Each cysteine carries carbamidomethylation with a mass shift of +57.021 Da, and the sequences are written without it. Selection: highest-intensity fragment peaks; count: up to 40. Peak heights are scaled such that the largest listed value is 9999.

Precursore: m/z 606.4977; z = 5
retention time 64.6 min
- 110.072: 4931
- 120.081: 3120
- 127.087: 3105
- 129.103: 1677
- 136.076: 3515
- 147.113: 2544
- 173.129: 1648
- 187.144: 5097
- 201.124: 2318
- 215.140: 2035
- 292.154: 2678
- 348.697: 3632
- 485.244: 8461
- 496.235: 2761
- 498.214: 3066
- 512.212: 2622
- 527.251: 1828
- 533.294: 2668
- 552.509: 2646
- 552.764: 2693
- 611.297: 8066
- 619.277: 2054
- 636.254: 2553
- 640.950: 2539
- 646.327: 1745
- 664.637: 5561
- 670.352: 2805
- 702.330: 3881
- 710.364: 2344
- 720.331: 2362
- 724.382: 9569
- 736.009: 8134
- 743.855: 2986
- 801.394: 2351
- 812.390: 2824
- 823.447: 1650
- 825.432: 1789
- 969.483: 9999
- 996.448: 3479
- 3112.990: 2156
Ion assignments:
* 110.072 = Imm-H
* 120.081 = Imm-F
* 129.103 = y1-H2O
* 147.113 = y1
* 173.129 = a2
* 187.144 = internal TL-CO
* 201.124 = b2
* 215.140 = internal TL
* 485.244 = y9++
* 496.235 = y14+++
* 498.214 = b4
* 527.251 = y10-NH3++
* 533.294 = y5
* 611.297 = b5
* 640.950 = y17+++
* 664.637 = y18+++
* 670.352 = y6
* 702.330 = y19+++
* 724.382 = b6
* 736.009 = y20+++
* 743.855 = y14++
* 801.394 = y7
* 812.390 = y15++
* 823.447 = b7
* 969.483 = y9
* 996.448 = y18++
Peptide matches:
#1 LSHCLLVTLACHHPGDFTPAMHASLDK (high)
Chemical formula: C132H206N38O38S3 | Calculated mass: 3027.4517 Da | Mass error: +0.1 ppm | Explained intensity: 75% | Bonds covered: 15 of 26 | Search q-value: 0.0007 | Observed mass: 3027.452 Da | Cleavage: one end was not made by the enzyme | Order not fixed by the main ion series: L1-S2, H3-C4, C11-H12, P14-T18, P19-A20, A23-D26

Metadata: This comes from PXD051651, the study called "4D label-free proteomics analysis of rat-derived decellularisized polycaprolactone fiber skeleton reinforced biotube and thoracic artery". Source organism: Rattus norvegicus. Decellularized scaffolds trypsin-digested; peptides separated on EASY-nLC 1000 nano-UHPLC, NSI ionization, analysed label-free (4D) on Orbitrap Exploris 480. Recorded for this sample: material: decellularized polycaprolactone fiber reinforced biotube. Digestion of the proteins employed trypsin. How were the ions fragmented? By HCD.